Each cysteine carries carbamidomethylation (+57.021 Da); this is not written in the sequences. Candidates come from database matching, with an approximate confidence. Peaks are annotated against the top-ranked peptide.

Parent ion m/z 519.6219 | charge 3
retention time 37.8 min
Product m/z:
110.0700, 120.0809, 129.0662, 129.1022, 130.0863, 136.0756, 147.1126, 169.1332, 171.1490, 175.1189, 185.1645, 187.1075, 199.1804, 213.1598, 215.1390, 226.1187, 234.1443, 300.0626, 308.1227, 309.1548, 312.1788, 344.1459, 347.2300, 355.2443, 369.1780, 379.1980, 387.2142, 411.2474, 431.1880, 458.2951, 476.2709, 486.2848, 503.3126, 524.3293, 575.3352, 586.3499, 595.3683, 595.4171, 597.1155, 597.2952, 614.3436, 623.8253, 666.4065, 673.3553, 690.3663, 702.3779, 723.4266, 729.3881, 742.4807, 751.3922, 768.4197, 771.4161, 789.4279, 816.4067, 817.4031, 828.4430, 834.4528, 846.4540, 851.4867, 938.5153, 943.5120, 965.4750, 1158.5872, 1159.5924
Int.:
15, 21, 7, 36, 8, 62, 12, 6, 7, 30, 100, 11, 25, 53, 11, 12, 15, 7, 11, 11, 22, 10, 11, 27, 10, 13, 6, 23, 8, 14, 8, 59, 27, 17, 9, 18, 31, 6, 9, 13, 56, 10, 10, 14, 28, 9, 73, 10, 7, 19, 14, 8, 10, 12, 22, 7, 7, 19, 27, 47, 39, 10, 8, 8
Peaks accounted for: [(147.11, "y1"), (234.14, "y2"), (347.23, "y3"), (476.27, "y4"), (575.34, "y5"), (690.37, "y6"), (789.43, "y7"), (846.45, "y8"), (943.51, "y9"), (355.24, "b3"), (486.28, "b4"), (614.34, "b5"), (768.42, "b7"), (129.10, "y1-H2O"), (130.09, "y1-NH3"), (771.42, "y7-H2O"), (828.44, "y8-H2O"), (120.08, "b2-NH3^2+"), (751.39, "b7-NH3"), (586.35, "a5"), (344.15, "int DVE"), (369.18, "int PGVD")]
Suggested sequence: RVVMQPGVDVEISK
ID confidence: high, 99%
Modifications: none
Monoisotopic mass: 1555.8392 Da
Error: +3.0 ppm
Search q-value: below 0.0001
From protein: Large ribosomal subunit protein uL6 alpha-beta domain-containing protein (SMACR_04274, A0A8S9A2S4)
Position in protein: 127-140
Organism: Sordaria macrospora
Neutral mass: 1555.844 Da

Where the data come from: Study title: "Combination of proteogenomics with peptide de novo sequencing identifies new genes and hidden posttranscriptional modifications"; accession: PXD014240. The sample originates from Sordaria macrospora. The sample: strain: R19027 (wild type); genotype: wild type; genome: PRJNA391581; material: mycelium; time: 7 days; medium: BMM liquid medium; method: trypsin digestion, pH 8. Protease for the digest: trypsin.